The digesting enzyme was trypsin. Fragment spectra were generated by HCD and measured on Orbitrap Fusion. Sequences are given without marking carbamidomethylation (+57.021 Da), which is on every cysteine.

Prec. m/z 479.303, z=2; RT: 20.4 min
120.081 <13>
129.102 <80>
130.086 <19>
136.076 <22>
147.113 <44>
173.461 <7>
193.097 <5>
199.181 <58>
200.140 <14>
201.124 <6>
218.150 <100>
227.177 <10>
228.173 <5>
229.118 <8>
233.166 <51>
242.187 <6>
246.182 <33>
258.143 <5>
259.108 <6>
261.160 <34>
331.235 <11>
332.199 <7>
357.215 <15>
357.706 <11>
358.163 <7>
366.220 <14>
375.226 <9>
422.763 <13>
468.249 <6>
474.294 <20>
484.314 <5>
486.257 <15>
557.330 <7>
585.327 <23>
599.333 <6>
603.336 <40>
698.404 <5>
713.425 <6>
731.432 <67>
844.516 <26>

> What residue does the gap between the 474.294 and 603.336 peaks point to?
gap=129.042; residue=glutamate (E); residue mass=129.043

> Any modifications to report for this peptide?
Nope.

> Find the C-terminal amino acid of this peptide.
K = lysine.

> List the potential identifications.
1) ILKEVEVK, probability 99%

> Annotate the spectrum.
147.113 → y1
246.182 → y2
375.226 → y3
474.294 → y4
603.336 → y5
731.432 → y6
366.220 → y6(2+)
844.516 → y7
422.763 → y7(2+)
227.177 → b2
484.314 → b4
129.102 → y1-H2O
130.086 → y1-NH3
228.173 → y2-H2O
357.215 → y3-H2O
585.327 → y5-H2O
713.425 → y6-H2O
357.706 → y6-NH3(2+)
199.181 → a2
201.124 → int. EV-CO
229.118 → int. EV
242.187 → int. LK
358.163 → int. EVE
486.257 → int. KEVE

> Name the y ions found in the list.
y1, y2, y3, y4, y5, y6 and y7.

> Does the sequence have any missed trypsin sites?
Cleavage was missed after K3, for a total of 1.

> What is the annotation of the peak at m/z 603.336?
That's y5 at m/z 603.336, in other words the last 5 residues (EVEVK), charge 1+.